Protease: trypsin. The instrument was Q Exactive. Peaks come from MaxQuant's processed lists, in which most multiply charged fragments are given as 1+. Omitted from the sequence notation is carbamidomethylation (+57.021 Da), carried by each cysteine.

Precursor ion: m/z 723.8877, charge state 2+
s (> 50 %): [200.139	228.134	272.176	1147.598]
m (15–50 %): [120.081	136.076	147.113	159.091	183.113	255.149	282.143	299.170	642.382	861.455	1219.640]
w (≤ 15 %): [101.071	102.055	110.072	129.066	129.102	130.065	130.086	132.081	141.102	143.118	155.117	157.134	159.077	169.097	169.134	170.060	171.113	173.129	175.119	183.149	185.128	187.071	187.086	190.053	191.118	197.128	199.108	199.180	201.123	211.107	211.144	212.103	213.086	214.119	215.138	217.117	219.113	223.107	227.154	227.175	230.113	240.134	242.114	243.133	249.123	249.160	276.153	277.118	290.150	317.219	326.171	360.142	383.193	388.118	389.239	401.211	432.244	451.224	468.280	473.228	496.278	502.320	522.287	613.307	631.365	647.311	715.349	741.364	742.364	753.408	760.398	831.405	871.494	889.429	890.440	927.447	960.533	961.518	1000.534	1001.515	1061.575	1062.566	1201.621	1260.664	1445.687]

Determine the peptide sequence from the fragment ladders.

At charge 2+, a precursor m/z of 723.8877 gives a neutral mass of 1445.761 Da.

Reading the y ions from the C-terminus, with water plus a proton (19.018) as the start:
y1 147.113: +128.095 = K
y2 276.153: +129.040 = E
y3 389.239: +113.086 = L/I
y4 502.320: +113.081 = L/I
y5 631.365: +129.045 = E
y6 760.398: +129.033 = E
y7 861.455: +101.057 = T
y8 960.533: +99.078 = V
y9 1061.575: +101.042 = T
y11 1219.640: +158.065 = tentatively A + S, or G + T, order unknown
Final y -> MH+: 227.13 = tentatively A + R, or L/I + N, or Q + V, order unknown

With a proton (1.007) as the starting point, the b ladder from the N-terminus reads:
b2 228.134: +227.127 = tentatively A + R, or L/I + N, or Q + V, order unknown
b3 299.170: +71.036 = A

b 299.170 plus y 1061.575 differs from the neutral mass plus two protons by 87.03 = S

Sequence with mass gaps: <227.127>ASTVTEELLEK. L stands for leucine or isoleucine, which have the same mass.

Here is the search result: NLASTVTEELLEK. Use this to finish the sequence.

The gap of 227.127 is NL, calculated 227.127.
The peptide's calculated mass is 1445.761 Da.

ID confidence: 99%
Peak labels: 147.113 y1; 276.153 y2; 389.239 y3; 502.320 y4; 631.365 y5; 760.398 y6; 861.455 y7; 960.533 y8; 1061.575 y9; 1219.640 y11; 228.134 b2; 299.170 b3; 129.102 y1-18; 130.086 y1-17; 522.287 y9-18^2; 1201.621 y11-18; 211.107 b2-17; 282.143 b3-17; 927.447 b9-18; 200.139 a2; 360.142 int. TEE; 102.055 E immonium